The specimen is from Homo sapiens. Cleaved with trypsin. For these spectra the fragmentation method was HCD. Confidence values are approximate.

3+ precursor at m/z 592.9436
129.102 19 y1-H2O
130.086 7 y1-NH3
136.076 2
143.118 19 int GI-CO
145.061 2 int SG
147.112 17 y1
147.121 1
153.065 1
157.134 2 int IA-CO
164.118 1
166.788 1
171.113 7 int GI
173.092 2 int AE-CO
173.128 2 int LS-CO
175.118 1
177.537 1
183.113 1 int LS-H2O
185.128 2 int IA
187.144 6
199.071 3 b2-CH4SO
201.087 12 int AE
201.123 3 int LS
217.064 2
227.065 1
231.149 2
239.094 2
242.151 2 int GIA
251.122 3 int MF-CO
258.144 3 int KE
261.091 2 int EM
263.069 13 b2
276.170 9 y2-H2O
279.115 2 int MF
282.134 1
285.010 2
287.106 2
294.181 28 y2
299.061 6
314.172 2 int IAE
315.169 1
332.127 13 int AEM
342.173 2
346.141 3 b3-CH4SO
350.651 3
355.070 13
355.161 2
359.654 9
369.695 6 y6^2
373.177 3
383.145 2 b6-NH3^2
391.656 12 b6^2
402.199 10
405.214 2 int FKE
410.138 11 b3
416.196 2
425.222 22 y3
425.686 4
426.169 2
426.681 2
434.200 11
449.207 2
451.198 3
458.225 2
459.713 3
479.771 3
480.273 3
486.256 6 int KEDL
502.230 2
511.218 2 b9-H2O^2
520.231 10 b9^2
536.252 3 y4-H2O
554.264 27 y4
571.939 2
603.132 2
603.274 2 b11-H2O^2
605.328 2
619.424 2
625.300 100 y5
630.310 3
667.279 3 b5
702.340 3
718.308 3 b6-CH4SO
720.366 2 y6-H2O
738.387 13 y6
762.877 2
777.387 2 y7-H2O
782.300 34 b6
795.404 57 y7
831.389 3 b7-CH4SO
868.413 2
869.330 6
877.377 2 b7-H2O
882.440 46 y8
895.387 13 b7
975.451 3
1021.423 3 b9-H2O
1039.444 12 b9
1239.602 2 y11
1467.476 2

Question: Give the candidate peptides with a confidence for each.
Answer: M[Oxidation]DFKEDLSGIAEMFK, probability 99%

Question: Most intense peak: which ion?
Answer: The peak at m/z 625.300 belongs to y5, i.e. the last 5 residues (AEMFK), charge 1+.

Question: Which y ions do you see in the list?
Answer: y1, y2, y3, y4, y5, y6, y7, y8 and y11.